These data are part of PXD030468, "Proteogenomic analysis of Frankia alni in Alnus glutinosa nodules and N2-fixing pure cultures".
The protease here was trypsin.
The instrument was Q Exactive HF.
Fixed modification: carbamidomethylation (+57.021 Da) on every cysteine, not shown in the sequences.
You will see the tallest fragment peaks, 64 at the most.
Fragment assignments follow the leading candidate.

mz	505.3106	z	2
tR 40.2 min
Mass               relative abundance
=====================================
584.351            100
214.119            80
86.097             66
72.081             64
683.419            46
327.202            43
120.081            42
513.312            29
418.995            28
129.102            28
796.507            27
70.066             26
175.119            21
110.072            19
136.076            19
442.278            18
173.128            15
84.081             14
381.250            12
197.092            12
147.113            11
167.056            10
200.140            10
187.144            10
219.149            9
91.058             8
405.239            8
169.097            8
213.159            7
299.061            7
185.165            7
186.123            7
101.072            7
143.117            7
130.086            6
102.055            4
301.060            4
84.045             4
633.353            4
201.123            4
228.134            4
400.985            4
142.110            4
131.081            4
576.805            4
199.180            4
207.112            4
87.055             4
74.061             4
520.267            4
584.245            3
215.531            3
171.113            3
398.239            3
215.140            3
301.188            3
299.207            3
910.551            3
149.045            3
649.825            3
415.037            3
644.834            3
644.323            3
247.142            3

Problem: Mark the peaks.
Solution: 175.119 y1 +R; 442.278 y4 +GPL; 513.312 y5 +A; 584.351 y6 +A; 683.419 y7 +V; 796.507 y8 +L; 910.551 y9 +N; 214.119 b2 +VN; 327.202 b3 +L; 197.092 b2-NH3; 186.123 a2; 299.207 a3; 143.117 internal VA-CO; 171.113 internal VA; 185.165 internal LV-CO; 200.140 internal NL-CO; 213.159 internal LV; 228.134 internal NL; 398.239 internal NLVA; 70.066 imm. P; 72.081 imm. V; 86.097 imm. L/I; 87.055 imm. N

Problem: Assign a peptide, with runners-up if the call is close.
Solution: VNLVAAGPLR - 0.99

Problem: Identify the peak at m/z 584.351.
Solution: That's y6 at m/z 584.351, in other words the last 6 residues (AAGPLR), charge 1+.

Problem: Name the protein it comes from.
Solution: Enoyl-[acyl-carrier-protein] reductase [NADH] (NADH-dependent enoyl-ACP reductase) (FRAAL4522, Q0RH69), residues 149 to 158.